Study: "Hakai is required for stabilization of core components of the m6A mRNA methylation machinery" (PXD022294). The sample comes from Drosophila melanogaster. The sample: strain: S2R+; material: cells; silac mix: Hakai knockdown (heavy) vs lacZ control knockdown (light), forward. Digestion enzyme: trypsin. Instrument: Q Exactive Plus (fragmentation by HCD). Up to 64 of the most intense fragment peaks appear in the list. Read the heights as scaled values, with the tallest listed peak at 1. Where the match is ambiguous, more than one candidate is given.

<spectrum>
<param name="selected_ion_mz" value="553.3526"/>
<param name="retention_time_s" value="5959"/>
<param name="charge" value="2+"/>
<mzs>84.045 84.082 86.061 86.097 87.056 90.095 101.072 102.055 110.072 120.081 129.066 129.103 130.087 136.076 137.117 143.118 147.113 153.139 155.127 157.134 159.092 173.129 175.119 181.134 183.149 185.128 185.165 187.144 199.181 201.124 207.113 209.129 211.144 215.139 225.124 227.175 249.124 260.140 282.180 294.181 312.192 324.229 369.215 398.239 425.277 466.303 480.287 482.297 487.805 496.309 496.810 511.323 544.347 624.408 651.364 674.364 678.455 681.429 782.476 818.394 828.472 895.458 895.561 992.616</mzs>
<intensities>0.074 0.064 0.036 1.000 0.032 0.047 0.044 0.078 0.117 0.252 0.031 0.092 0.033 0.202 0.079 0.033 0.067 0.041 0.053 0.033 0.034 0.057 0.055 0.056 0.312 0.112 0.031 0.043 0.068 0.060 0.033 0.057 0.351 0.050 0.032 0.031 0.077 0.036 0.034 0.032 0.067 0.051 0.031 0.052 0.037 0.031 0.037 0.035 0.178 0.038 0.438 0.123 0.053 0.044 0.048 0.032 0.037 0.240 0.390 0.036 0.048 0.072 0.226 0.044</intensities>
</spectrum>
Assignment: LPLTGIIVNR(+10.01)
ID confidence: 99%
Runners-up: none
Modifications: a heavy SILAC label on R10
Formula: C44[13C]6H90N10[15N]4O13
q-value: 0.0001
Source protein: Rho-type guanine nucleotide exchange factor, isoform F (RtGEF, A8DZ19)
Protein positions: 323-332
Protein's organism: Drosophila melanogaster
Precursor neutral mass: 1104.691 Da
Order not shown by the fragments: V8-N9
Labelled peaks: 86.097: immonium L/I, 496.810: y9²⁺, 782.476: y7, 211.144: b2, 183.149: a2, 681.429: y6, 895.561: y8, 487.805: y9-H2O²⁺, 511.323: y4, 185.128: y1, 199.181: int II-CO, 312.192: int PLT, 544.347: prec-H2O²⁺, 398.239: y3, 324.229: b3, 215.139: int LT, 992.616: y9, 624.408: y5, 187.144: int LT-CO, 425.277: b4, 482.297: b5, 294.181: int PLT-H2O, 87.056: immonium N, 227.175: int II, 369.215: int PLTG